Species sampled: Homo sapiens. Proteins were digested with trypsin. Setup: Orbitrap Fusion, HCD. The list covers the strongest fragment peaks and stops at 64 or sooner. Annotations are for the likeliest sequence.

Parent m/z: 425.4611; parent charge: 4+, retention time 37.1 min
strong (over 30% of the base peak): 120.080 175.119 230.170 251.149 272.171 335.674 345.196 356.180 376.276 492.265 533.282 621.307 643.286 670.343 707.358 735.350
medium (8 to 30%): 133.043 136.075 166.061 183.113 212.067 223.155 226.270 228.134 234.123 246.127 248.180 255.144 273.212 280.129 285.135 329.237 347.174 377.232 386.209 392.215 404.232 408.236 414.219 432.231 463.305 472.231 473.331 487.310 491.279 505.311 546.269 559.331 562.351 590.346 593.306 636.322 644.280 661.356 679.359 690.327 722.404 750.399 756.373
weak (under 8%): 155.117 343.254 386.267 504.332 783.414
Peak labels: y1 at 175.119; y2 at 272.171; y4 at 533.282; y5 at 670.343; y5++ at 335.674; y6++ at 392.215; y7++ at 472.231; b1 at 345.196; b2 at 432.231; b3 at 546.269; b4 at 643.286; b5 at 756.373; y2-NH3 at 255.144; b2-H2O at 414.219; a2 at 404.232; internal NN(-nh3) at 212.067; internal LH-CO at 223.155; internal LH at 251.149; internal HF at 285.135; immonium F at 120.080; immonium C(cam) at 133.043; tag ion at 230.170
Peptide: (tmt)-DSNN(-nh3)LC(cam)LHFNPR
Probability correct: 70%
Also possible: something else (30%)
Measured neutral mass: 1697.815 Da